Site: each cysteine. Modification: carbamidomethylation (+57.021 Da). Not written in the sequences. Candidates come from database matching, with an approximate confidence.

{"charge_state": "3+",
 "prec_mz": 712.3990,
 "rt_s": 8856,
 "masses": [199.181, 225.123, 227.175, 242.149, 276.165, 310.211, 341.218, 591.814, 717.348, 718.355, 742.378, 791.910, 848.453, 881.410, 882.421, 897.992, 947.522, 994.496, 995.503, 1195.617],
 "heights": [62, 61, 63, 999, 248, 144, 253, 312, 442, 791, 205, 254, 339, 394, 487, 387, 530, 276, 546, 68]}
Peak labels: 591.814 [y10(2+)] | 742.378 [y13(2+) +SVD] | 791.910 [y14(2+) +V] | 848.453 [y15(2+) +L] | 897.992 [y16(2+) +V] | 947.522 [y17(2+) +V] | 242.149 [b2 +LQ] | 341.218 [b3 +V] | 225.123 [b2-NH3]
Peptide: LQVVLVSVDPNRDTPNQLK
Estimated probability: 0.90
Mods: none; Formula: C93H159N27O30; Precursor error: +0.3 ppm; Matched intensity: 49%

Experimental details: organism=Pseudomonas putida KT2440. Proteolysis: trypsin. The instrument in this experiment was LTQ Orbitrap XL.